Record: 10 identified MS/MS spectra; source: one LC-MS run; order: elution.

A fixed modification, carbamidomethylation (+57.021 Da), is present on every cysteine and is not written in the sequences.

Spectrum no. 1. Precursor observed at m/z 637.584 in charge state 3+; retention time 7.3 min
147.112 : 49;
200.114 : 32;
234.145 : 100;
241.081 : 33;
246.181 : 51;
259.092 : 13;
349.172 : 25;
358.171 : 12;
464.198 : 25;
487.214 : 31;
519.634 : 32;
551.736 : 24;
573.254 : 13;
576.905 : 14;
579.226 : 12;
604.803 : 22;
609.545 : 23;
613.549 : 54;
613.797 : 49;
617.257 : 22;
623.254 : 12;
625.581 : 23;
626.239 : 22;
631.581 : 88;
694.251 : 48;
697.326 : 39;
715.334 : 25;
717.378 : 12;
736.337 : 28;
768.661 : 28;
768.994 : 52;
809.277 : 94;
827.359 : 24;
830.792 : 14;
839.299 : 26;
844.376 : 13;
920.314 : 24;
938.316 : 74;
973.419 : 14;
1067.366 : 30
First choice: (+43.01)-RKEEEEEEDDDDDSK
Match confidence: 99%
Backbone bonds with an ion: 11 of 14
Protein: Chromodomain-helicase-DNA-binding protein 4 (CHD4, Q14839)
Position in protein: 132-146
Marked peaks: [(234.145, "y2"), (809.277, "y7"), (631.581, "parent-H2O+++"), (938.316, "y8"), (147.112, "y1"), (694.251, "y6"), (697.326, "b5-H2O"), (241.081, "internal EE-H2O"), (200.114, "b1"), (487.214, "b7++"), (1067.366, "y9"), (839.299, "b13++"), (349.172, "y3"), (715.334, "b5"), (464.198, "y4"), (827.359, "b6-NH3"), (920.314, "y8-H2O"), (551.736, "b8++"), (973.419, "b7"), (830.792, "b13-NH3++"), (844.376, "b6"), (259.092, "internal EE"), (358.171, "b5++"), (579.226, "y5")]

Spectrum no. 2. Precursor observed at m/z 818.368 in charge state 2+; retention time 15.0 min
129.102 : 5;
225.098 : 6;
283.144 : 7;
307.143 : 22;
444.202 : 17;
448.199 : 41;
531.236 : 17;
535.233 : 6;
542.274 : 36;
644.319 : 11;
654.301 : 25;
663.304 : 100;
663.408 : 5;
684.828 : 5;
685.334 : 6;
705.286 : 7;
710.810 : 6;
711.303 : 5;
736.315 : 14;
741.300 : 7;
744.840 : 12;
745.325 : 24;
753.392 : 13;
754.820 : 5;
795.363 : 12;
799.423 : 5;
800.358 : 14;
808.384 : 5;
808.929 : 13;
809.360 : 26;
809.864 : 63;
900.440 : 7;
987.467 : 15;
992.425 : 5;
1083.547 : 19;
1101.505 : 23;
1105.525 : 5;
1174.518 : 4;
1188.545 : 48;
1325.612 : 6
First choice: FYHSNSGAQLSHCK
Match confidence: 99%
Backbone bonds with an ion: 11 of 13
Protein: Cip1-interacting zinc finger protein (CIZ1, Q9ULV3)
Position in protein: 807-820
Marked peaks: [(663.304, "y12++"), (809.864, "parent-NH3++"), (1188.545, "y11"), (448.199, "b3"), (809.360, "parent-H2O++"), (654.301, "y12-H2O++"), (745.325, "b13++"), (1101.505, "y10"), (307.143, "y2"), (444.202, "y3"), (531.236, "y4"), (987.467, "y9"), (736.315, "b6"), (744.840, "y13++"), (644.319, "y5"), (900.440, "y8"), (283.144, "a2"), (225.098, "internal HS"), (1325.612, "y12"), (535.233, "b4"), (129.102, "y1-H2O"), (1105.525, "b10"), (992.425, "b9"), (1174.518, "b11-H2O")]

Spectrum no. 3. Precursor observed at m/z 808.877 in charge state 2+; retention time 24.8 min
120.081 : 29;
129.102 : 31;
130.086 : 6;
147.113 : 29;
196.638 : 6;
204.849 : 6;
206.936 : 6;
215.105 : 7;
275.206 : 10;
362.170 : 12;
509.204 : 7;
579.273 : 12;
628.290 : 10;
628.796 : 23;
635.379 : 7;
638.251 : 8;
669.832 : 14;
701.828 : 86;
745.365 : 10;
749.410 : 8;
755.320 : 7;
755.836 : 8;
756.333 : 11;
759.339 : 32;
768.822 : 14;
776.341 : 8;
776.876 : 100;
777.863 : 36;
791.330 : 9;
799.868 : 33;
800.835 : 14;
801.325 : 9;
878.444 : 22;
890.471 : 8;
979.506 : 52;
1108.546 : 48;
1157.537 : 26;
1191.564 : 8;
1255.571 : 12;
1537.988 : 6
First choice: VDFM(+15.99)ETENSSSVKK
Match confidence: 99%
Backbone bonds with an ion: 10 of 13
Protein: RecQ-like DNA helicase BLM (BLM, P54132)
Position in protein: 1187-1200
Marked peaks: [(776.876, "parent-CH4SO++"), (701.828, "y12++"), (979.506, "y9"), (1108.546, "y10"), (799.868, "parent-H2O++"), (759.339, "y13++"), (129.102, "y1-H2O"), (147.113, "y1"), (120.081, "Imm-F"), (878.444, "y8"), (669.832, "y12-CH4SO++"), (1255.571, "y11"), (362.170, "b3"), (628.290, "y11++"), (275.206, "y2"), (638.251, "b5"), (749.410, "y7"), (509.204, "b4"), (635.379, "y6"), (215.105, "b2"), (130.086, "y1-NH3")]

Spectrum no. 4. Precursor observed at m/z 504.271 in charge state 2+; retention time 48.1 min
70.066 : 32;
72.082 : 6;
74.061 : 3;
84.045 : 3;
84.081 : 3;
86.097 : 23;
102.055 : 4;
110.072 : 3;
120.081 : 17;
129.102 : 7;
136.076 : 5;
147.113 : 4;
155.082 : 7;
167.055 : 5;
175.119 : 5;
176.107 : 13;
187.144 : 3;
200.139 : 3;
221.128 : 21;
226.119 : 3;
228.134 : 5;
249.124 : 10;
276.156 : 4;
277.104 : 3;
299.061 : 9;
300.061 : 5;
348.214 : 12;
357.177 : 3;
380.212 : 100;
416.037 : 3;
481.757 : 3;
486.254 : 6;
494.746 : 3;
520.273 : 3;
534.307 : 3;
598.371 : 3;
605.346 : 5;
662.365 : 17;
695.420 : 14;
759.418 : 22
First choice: FTPGAVM(+15.99)LR
Match confidence: 99%
Backbone bonds with an ion: 5 of 8
Protein: Zinc finger CCCH domain-containing protein 13 (ZC3H13, Q5T200)
Position in protein: 1521-1529
Marked peaks: [(380.212, "y7++"), (70.066, "Imm-P"), (86.097, "Imm-L/I"), (759.418, "y7"), (221.128, "a2"), (120.081, "Imm-F"), (662.365, "y6"), (695.420, "y7-CH4SO"), (348.214, "y7-CH4SO++"), (249.124, "b2"), (155.082, "internal PG"), (72.082, "Imm-V"), (228.134, "internal GAV"), (175.119, "y1"), (605.346, "y5"), (534.307, "y4"), (598.371, "y6-CH4SO"), (74.061, "Imm-T"), (226.119, "internal PGA")]

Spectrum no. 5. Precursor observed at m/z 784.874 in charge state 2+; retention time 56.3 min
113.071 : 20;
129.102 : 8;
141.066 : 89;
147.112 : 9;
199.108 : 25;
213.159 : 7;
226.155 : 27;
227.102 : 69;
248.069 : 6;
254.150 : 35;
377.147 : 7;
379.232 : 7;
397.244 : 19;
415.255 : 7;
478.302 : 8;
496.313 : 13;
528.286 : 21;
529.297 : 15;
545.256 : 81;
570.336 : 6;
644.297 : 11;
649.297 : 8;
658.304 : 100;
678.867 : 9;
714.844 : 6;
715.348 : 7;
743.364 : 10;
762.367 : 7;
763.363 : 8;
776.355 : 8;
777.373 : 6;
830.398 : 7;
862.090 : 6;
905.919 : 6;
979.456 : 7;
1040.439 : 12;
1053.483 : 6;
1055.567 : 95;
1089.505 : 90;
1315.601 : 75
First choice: (+43.01)-PLPEPSEQEGESVK
Match confidence: 90%
Backbone bonds with an ion: 4 of 13
Marked peaks: [(658.304, "y12++"), (1089.505, "y10"), (141.066, "b1"), (545.256, "y10++"), (1315.601, "y12"), (227.102, "internal PE"), (254.150, "b2"), (226.155, "a2"), (199.108, "internal PE-CO"), (113.071, "a1"), (147.112, "y1"), (649.297, "y12-H2O++"), (776.355, "parent-NH3++"), (129.102, "y1-H2O"), (715.348, "y13++ isotope"), (714.844, "y13++")]

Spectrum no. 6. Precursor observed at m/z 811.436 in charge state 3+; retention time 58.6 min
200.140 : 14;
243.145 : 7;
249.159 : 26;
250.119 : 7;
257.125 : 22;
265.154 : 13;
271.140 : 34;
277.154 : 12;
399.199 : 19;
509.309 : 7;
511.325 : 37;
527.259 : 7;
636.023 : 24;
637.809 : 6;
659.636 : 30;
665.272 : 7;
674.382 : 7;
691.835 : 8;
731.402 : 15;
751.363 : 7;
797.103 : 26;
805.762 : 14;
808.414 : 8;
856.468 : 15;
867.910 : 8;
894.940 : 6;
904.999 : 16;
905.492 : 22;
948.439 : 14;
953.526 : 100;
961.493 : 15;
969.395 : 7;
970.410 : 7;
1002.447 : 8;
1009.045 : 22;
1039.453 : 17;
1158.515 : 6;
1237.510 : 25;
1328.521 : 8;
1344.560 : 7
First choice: (+43.01)-GGLQQPPHLPAGPHAHSPVPPGIK
Match confidence: 90%
Backbone bonds with an ion: 7 of 23
Protein: RNA-binding protein 33 (RBM33, Q96EV2)
Position in protein: 1029-1052
Marked peaks: [(953.526, "y19++"), (511.325, "y5"), (271.140, "b3"), (257.125, "internal QQ"), (1009.045, "y20-NH3++"), (399.199, "b4"), (904.999, "y18++"), (961.493, "b19++"), (731.402, "y15++"), (856.468, "y17++"), (805.762, "parent-NH3+++"), (527.259, "b5"), (243.145, "a3")]

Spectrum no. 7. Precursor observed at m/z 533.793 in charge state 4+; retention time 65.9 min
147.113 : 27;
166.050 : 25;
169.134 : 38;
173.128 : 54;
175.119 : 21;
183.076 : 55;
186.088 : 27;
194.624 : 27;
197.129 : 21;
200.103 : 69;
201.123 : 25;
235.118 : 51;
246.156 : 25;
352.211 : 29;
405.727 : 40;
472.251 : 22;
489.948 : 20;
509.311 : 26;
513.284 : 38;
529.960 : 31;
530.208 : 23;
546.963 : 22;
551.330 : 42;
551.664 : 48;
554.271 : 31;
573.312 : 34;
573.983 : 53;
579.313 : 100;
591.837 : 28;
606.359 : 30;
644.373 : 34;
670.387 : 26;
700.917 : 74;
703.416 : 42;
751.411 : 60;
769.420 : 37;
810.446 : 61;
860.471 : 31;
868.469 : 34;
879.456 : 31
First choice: AQPVPHYGVPFKPQIPEAR selected as M+1
Match confidence: 90%
Backbone bonds with an ion: 9 of 18
Protein: Targeting protein for Xklp2 (TPX2, Q9ULW0)
Position in protein: 513-531
Marked peaks: [(579.313, "y15+++"), (200.103, "b2"), (810.446, "y7"), (751.411, "y13++"), (183.076, "b2-NH3"), (405.727, "y7++"), (868.469, "y15++"), (554.271, "internal PHYGV"), (591.837, "y10++"), (246.156, "y2"), (472.251, "y4"), (546.963, "y14+++"), (175.119, "y1")]

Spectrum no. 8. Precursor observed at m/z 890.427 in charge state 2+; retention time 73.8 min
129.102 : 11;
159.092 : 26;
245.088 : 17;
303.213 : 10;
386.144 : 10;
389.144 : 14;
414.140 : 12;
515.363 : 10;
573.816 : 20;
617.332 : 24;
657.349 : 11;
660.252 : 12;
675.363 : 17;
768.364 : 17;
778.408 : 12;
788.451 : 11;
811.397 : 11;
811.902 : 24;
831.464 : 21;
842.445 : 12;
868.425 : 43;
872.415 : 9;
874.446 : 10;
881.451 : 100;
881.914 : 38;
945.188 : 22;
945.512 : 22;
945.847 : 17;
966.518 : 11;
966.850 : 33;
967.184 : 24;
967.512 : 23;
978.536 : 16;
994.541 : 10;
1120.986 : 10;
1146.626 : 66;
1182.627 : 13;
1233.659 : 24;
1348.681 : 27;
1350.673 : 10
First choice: (+43.01)-NSWDSPAFSNDVIRK selected as M+1
Match confidence: 90%
Backbone bonds with an ion: 9 of 14
Protein: IQ motif and SEC7 domain-containing protein 1 (IQSEC1, Q6DN90)
Position in protein: 511-525
Marked peaks: [(1146.626, "y10"), (1348.681, "y12"), (159.092, "Imm-W"), (1233.659, "y11"), (617.332, "y11++"), (811.902, "y14++ isotope"), (831.464, "y7"), (573.816, "y10++"), (245.088, "b2"), (978.536, "y8"), (389.144, "internal SWD"), (414.140, "b3-NH3"), (811.397, "y14++"), (129.102, "y1-H2O"), (515.363, "y4"), (303.213, "y2")]

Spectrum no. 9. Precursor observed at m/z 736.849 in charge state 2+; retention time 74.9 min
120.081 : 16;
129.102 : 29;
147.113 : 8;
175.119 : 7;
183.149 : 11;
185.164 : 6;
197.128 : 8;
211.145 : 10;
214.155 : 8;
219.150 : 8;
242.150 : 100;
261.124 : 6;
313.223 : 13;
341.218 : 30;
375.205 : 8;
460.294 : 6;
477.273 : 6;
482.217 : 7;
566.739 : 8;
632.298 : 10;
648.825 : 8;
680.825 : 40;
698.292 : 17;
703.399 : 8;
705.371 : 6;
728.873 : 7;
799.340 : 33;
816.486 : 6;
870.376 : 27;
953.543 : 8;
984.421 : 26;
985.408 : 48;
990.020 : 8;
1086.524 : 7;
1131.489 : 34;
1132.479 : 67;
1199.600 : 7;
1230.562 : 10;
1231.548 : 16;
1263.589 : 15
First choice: GAIVFN(+0.98)ATSEFCR
Match confidence: 98%
Backbone bonds with an ion: 8 of 12
Protein: U4/U6.U5 tri-snRNP-associated protein 1 (SART1, O43290)
Position in protein: 549-561
Marked peaks: [(242.150, "b3"), (1132.479, "y9"), (985.408, "y8"), (799.340, "y6"), (341.218, "b4"), (870.376, "y7"), (698.292, "y5"), (120.081, "Imm-F"), (1231.548, "y10"), (313.223, "a4"), (566.739, "y9++"), (214.155, "a3"), (482.217, "y3"), (175.119, "y1")]

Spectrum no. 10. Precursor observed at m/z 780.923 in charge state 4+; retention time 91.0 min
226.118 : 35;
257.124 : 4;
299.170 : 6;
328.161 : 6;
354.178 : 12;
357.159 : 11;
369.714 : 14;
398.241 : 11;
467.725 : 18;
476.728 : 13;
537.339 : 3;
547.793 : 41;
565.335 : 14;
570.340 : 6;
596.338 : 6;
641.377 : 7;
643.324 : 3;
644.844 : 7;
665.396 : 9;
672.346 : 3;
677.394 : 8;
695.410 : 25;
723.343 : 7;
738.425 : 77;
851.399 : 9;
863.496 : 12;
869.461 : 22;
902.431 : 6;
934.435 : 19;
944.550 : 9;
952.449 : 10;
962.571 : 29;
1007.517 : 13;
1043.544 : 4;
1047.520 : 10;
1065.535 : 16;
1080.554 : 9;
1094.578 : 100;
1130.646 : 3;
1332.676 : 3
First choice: VVAQPSLPAVPQQSGGPAQTLPQMPAGPQIR
Match confidence: 90%
Backbone bonds with an ion: 9 of 30
Protein: Nuclear factor related to kappa-B-binding protein (NFRKB, Q6P4R8)
Position in protein: 807-837
Marked peaks: [(1094.578, "y10"), (738.425, "y7"), (547.793, "y10++"), (226.118, "internal QP"), (962.571, "b10"), (695.410, "b7"), (869.461, "y8"), (369.714, "y7++"), (565.335, "internal PSLPAV"), (863.496, "b9"), (354.178, "internal PQQ"), (357.159, "internal PQM"), (398.241, "b4"), (944.550, "b10-H2O"), (677.394, "b7-H2O"), (641.377, "y6"), (570.340, "y5"), (299.170, "internal VAQ"), (257.124, "internal QQ")]

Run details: Taxon: Homo sapiens. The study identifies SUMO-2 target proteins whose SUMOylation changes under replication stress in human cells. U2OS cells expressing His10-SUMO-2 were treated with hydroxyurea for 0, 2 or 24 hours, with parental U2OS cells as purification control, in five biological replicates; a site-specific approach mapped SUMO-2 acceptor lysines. Conditions of this sample: strain: U2OS; treatment: hydroxyurea; time: 24 h; extract: His10-SUMO-2 conjugate purification (denaturing). Enzymatic digestion was performed using trypsin. Precursor fragmentation: HCD.